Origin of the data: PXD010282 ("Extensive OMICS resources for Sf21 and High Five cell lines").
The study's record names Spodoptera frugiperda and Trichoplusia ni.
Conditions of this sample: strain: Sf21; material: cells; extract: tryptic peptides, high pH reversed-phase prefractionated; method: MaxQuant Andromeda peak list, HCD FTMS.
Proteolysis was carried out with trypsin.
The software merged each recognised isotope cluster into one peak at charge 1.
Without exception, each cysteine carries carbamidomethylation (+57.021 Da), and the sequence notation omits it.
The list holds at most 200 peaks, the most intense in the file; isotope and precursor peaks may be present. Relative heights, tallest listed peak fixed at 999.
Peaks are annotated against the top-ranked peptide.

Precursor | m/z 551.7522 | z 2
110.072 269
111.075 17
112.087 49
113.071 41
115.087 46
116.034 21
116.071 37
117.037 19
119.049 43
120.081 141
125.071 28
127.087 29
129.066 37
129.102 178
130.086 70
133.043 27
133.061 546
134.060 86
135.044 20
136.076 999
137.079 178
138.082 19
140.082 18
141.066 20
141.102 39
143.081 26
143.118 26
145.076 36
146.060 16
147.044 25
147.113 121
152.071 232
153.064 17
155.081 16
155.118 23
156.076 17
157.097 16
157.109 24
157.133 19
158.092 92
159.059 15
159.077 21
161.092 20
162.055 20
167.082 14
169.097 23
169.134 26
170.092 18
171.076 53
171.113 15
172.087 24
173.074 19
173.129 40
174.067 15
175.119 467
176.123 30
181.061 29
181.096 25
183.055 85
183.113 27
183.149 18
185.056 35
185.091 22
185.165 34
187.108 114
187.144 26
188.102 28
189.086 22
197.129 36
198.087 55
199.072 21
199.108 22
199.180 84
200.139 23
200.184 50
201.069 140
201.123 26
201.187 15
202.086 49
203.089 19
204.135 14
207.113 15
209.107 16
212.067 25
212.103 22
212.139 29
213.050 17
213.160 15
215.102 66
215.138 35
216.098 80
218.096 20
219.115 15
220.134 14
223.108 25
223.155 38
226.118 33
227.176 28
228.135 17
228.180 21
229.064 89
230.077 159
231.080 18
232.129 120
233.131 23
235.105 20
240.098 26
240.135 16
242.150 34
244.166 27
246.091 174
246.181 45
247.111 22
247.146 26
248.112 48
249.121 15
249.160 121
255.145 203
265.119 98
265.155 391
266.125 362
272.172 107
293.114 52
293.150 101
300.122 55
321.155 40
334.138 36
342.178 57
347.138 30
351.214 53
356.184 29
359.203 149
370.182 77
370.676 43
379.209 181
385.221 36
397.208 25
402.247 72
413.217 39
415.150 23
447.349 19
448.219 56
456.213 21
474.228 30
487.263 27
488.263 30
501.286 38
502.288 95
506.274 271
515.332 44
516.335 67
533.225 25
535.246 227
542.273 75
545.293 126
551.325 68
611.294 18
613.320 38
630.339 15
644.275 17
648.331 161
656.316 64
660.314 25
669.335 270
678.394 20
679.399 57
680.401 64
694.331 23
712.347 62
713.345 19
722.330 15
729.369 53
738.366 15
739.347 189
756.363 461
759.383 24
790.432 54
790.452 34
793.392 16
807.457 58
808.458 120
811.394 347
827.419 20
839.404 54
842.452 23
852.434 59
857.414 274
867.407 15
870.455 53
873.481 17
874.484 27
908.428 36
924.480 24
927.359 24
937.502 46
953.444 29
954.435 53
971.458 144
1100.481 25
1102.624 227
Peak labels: 175.119 [y1 +R], 272.172 [y2 +P], 359.203 [y3 +S], 506.274 [y4 +F], 669.335 [y5 +Y], 756.363 [y6 +S], 857.414 [y7 +T], 971.458 [y8 +N], 246.091 [b2 +MN], 347.138 [b3 +T], 157.109 [y1-H2O], 158.092 [y1-NH3], 255.145 [y2-NH3], 342.178 [y3-NH3], 488.263 [y4-H2O], 739.347 [y6-NH3], 839.404 [y7-H2O], 953.444 [y8-H2O], 954.435 [y8-NH3], 229.064 [b2-NH3], 218.096 [a2], 112.087 [immonium R-NH3], 120.081 [immonium F], 136.076 [immonium Y], 137.079 [immonium Y isotope], 138.082 [immonium Y 2nd isotope], 176.123 [y1 isotope]
Peptide matches:
1. MNTSYFSPR, probability 0.99
Modified residues: none
Elemental formula: C48H71N13O15S
Calculated monoisotopic mass: 1101.4913 Da
Bond coverage: 8 of 8
Protein's organism: Spodoptera frugiperda
Order not shown by the fragments: none